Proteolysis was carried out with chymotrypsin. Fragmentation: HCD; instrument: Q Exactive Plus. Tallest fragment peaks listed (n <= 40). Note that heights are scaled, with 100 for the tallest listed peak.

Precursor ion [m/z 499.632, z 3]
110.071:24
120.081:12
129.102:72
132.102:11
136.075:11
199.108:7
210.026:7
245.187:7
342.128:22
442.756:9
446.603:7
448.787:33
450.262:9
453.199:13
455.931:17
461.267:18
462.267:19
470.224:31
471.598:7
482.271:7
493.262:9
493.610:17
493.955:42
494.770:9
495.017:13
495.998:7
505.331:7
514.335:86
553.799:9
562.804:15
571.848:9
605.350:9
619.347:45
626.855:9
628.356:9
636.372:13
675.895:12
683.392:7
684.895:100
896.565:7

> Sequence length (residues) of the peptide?
It contains 13 residues.

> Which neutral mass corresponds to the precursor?
1495.874 Da = 3 × (m/z − 1.00728).

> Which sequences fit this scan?
KPEDPTRKTKALL (0.99)

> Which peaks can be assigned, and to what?
684.895 (y_12++) | 514.335 (y_9++) | 493.955 (p-NH3+++) | 470.224 (b_4) | 342.128 (internal PED) | 453.199 (b_4-NH3) | 636.372 (y_11++) | 675.895 (y_12-H2O++) | 132.102 (y_1) | 571.848 (y_10++) | 626.855 (b_11++) | 505.331 (y_9-H2O++) | 199.108 (internal PT) | 245.187 (y_2) | 683.392 (b_12++)

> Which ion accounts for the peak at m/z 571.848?
That peak, m/z 571.848, is y_10++: the last 10 residues (DPTRKTKALL), charge 2+.

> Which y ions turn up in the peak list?
y1, y2, y9, y10, y11 and y12.

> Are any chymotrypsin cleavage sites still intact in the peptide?
1 found, after L12.

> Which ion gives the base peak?
The ion at m/z 684.895 is y_12++, corresponding to the last 12 residues (PEDPTRKTKALL), charge 2+.